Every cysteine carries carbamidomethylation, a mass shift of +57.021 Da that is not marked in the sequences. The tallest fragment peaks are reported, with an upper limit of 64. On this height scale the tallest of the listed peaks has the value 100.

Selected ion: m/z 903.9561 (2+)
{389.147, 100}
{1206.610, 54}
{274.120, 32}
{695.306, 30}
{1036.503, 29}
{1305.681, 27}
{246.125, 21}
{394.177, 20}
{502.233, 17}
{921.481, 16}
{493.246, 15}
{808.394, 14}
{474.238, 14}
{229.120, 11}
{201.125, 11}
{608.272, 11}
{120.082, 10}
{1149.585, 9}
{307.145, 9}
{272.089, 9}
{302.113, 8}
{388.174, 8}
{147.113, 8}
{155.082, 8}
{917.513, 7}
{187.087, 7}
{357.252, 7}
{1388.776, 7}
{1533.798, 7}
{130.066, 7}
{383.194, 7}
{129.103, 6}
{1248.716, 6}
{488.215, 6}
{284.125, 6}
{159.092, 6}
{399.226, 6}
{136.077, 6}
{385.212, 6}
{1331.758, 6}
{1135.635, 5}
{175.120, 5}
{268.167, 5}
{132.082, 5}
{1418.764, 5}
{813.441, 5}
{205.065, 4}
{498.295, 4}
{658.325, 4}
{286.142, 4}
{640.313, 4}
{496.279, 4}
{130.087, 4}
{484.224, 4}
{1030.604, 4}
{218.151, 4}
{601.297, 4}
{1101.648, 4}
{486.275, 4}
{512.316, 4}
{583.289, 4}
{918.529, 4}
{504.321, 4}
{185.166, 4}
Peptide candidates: {"SWDIVGIDLISDVSCK": "85%", "SWDIVGLDLISDVSCK": "10%"}
Leucine and isoleucine cannot be told apart here.
Theoretical neutral mass: 1805.8870 Da | Intensity explained: 75% | Bonds covered: 14 of 15 | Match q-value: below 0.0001 | Observed mass: 1805.898 Da | Order not fixed by the main ion series: S1-W2
Fragment assignments (first sequence): 389.147 b3+, 1206.610 y11+, 274.120 b2+, 695.306 y6+, 1036.503 y9+, 1305.681 y12+, 246.125 a2+, 394.177 y3+, 502.233 b4+, 921.481 y8+, 493.246 y4+, 808.394 y7+, 474.238 a4+, 229.120 internal DI, 201.125 internal IS, 608.272 y5+, 1149.585 y10+, 307.145 y2+, 302.113 internal WD, 147.113 y1+, 1533.798 y14+, 129.103 y1-H2O+, 159.092 Imm-W, 399.226 internal GIDL, 385.212 internal DIVG, 1418.764 y13+, 658.325 b6+, 286.142 internal GID, 640.313 b6-H2O+, 130.087 y1-NH3+, 484.224 b4-H2O+, 601.297 b5+, 583.289 b5-H2O+

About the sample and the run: The origin of the sample is Arabidopsis thaliana. The sample: strain: Col-0; genotype: wild type; material: seedlings (cotyledons); treatment: lincomycin; time: 6 days after sowing; extract: soluble protein fraction. Enzymatic digestion was performed using trypsin. Instrument | Q Exactive.